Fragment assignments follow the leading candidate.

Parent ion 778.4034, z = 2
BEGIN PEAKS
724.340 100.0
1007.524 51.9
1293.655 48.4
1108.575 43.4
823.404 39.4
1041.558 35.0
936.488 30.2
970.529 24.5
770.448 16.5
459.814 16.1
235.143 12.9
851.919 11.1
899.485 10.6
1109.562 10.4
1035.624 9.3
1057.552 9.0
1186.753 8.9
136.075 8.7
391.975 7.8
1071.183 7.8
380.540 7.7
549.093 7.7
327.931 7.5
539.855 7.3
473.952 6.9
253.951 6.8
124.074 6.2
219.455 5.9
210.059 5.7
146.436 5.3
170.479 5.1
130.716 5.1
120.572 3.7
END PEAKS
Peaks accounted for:
ion	m/z
imm Y	136.075
a2	235.143
y6	724.340
y7	823.404
y8	936.488
y9	1007.524
y10	1108.575
y12	1293.655
Proposed peptide: YVGQTAIVPMTYGR
Match probability: 0.90
Modified residues: none
Formula: C70H110N18O20S
Theoretical neutral mass: 1554.7864 Da
Backbone bonds with an ion: 6 of 13
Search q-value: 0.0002
Neutral mass: 1554.792 Da

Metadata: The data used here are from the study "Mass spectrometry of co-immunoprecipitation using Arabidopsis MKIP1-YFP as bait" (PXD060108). Sample origin: Arabidopsis thaliana. Recorded for this sample: strain: Col-0; extract: anti-YFP co-immunoprecipitate. Digestion of the proteins employed trypsin. The instrument in this experiment was Q Exactive. Where isotope peaks gave a fragment's charge, it was converted to its singly charged m/z.